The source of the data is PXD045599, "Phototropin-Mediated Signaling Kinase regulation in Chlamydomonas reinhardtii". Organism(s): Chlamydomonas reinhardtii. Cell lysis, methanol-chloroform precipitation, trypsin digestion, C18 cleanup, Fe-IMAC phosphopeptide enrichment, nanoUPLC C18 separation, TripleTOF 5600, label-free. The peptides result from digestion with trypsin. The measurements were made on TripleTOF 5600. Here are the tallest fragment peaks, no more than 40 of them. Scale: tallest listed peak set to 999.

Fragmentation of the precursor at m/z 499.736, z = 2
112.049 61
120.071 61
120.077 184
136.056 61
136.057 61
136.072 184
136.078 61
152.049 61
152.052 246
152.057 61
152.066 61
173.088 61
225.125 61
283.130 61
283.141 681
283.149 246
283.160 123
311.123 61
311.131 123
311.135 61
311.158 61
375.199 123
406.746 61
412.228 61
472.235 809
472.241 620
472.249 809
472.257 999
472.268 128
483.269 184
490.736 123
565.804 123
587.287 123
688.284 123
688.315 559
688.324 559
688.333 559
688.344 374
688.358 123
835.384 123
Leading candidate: YFTDPAER
Reliability: confident, 99%
PTMs: none; Elemental formula: C45H63N11O15; Calculated monoisotopic mass: 997.4505 Da; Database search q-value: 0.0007; From protein: Cyanobacterial aminoacyl-tRNA synthetase CAAD domain-containing protein (CHLRE_10g433950v5, A8IAW5); Position in protein: 126-133; Precursor neutral mass: 997.457 Da; Order not fixed by the main ion series: A6-R8
Ions assigned: y4 472.249 | a2 283.141 | y6 688.324 | y3 375.199 | parent-18^2 490.736 | y5 587.287 | y7 835.384 | Imm-Y 136.078 | b2 311.135